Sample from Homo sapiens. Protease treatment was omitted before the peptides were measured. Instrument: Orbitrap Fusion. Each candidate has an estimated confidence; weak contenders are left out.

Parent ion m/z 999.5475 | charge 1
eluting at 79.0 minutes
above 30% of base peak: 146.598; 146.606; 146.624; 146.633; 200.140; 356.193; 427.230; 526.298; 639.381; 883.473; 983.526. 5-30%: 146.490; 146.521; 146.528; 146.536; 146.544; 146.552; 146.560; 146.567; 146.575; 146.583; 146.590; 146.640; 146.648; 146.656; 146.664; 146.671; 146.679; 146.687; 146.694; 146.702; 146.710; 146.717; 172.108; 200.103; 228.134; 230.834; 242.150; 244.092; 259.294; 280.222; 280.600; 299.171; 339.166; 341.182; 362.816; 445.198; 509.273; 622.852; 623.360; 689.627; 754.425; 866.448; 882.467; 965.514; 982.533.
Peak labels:
  228.134 b2 +NL
  356.193 b3 +Q
  427.230 b4 +A
  526.298 b5 +V
  639.381 b6 +I
  882.467 b8 +NE
  509.273 b5-NH3
  200.140 a2
  299.171 int. QAV
Best hit: NLQAVINEV, probability 0.99
PTMs: none | Calculated monoisotopic mass: 998.5397 Da | Matched intensity: 23% | Bond coverage: 6 of 8 | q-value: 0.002 | Protein: Large ribosomal subunit protein uL1m (MRPL1, Q9BYD6) | Protein's organism: Homo sapiens | Precursor neutral mass: 998.540 Da | Order taken from the database: N1-L2, N7-E8